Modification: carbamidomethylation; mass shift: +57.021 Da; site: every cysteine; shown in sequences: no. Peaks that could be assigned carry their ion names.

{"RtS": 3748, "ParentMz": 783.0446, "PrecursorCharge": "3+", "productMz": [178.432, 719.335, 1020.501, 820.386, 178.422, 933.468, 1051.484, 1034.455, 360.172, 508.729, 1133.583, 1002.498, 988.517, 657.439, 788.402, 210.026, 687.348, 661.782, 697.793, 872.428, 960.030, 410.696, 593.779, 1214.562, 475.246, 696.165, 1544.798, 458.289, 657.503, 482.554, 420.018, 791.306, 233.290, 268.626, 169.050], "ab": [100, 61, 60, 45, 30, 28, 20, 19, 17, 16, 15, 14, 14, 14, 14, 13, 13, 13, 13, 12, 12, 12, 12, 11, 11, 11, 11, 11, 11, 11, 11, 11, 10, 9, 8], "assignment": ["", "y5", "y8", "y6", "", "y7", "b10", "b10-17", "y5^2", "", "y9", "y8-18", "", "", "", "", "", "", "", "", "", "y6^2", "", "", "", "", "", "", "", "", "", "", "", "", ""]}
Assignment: QSNNKYAASSYLSLTPEQW(+31.99)K
Reliability: 35%
Precursor neutral mass: 2346.112 Da

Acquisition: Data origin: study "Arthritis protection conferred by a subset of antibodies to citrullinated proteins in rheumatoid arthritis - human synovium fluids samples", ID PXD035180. The material is from Homo sapiens. Recorded for this sample: material: synovial fluid, immunoprecipitated; clinical group: rheumatoid arthritis. Digestion protease: trypsin. Peptides were fragmented with HCD and the spectra were recorded on Orbitrap Fusion Lumos.